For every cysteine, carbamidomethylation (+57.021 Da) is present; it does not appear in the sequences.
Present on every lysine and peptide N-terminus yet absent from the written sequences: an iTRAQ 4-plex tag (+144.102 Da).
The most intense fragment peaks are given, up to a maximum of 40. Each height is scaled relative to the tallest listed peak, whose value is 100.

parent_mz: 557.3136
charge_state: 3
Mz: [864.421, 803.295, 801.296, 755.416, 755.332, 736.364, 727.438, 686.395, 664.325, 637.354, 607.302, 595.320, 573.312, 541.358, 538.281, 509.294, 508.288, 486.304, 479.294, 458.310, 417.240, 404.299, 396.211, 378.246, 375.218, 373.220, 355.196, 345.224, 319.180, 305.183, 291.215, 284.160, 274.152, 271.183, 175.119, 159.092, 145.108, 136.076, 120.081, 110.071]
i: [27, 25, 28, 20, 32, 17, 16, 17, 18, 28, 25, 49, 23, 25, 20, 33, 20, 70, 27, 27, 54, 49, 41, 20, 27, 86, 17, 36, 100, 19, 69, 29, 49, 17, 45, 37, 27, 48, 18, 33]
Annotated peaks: y1 +K = 291.215, y2 +S = 378.246, y3 +T = 479.294, b5 = 736.364, b7 +AG = 864.421, b2-H2O = 375.218, imm. F = 120.081, intact tag = 145.108
Assignment: TFVEDAGITLTSK (90%)
Calculated mass: 1668.9178 Da
Mass error: +0.7 ppm
Matched intensity: 17%
Protein match: EF-hand calcium binding domain 3 (Efcab3, A0A1D5RLM8)
Position in protein: 4418-4430
Order taken from the database: T1-D5, A6-G7, I8-L10

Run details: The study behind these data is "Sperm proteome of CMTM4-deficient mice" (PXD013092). This sample is of Mus musculus origin. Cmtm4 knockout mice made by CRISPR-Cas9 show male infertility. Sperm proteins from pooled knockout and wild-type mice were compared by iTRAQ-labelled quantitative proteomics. Sample details: material: sperm; itraq mix: Cmtm4 knockout and wild type. Proteolytic enzyme: trypsin. The spectra were recorded on Q Exactive.